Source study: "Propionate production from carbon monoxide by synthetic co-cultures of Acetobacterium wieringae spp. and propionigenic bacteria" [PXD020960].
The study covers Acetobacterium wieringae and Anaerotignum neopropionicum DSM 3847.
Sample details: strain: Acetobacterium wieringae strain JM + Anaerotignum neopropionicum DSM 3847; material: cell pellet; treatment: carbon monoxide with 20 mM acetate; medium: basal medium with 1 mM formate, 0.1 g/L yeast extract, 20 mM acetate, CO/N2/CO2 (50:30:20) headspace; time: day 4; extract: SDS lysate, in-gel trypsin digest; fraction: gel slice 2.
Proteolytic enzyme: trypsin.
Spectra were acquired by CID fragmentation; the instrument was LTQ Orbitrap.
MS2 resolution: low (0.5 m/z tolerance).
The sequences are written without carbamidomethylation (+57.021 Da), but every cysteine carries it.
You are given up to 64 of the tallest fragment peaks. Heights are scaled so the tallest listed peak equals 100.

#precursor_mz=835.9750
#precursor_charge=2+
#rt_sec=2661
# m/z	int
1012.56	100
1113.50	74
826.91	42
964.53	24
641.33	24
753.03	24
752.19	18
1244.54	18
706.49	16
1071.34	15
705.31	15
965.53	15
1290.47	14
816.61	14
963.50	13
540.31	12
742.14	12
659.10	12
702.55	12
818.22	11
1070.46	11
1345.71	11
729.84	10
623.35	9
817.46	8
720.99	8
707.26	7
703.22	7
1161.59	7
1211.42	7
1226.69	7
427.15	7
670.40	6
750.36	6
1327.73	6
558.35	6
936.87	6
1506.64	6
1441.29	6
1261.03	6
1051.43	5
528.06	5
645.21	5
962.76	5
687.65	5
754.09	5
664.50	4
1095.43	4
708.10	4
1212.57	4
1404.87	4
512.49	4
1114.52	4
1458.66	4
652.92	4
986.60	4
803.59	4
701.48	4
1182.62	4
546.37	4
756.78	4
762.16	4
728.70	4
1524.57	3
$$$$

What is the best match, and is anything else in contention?
1. VLLTMTPVDVINEVK 99%

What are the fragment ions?
1012.56 [y9+] | 1113.50 [y10+] | 826.91 [precursor-H2O++] | 641.33 [b6-H2O+] | 1244.54 [y11+] | 816.61 [y7+] | 540.31 [b5-H2O+] | 659.10 [b6+] | 1345.71 [y12+] | 729.84 [y13++] | 817.46 [y7+ iso1] | 1226.69 [y11-H2O+] | 427.15 [b4+] | 1327.73 [y12-H2O+] | 558.35 [b5+] | 1506.64 [b14-H2O+] | 1051.43 [b10-H2O+] | 1095.43 [y10-H2O+] | 1114.52 [y10+ iso1] | 1458.66 [y13+] | 701.48 [y6+] | 1182.62 [b11+]

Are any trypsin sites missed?
It has none.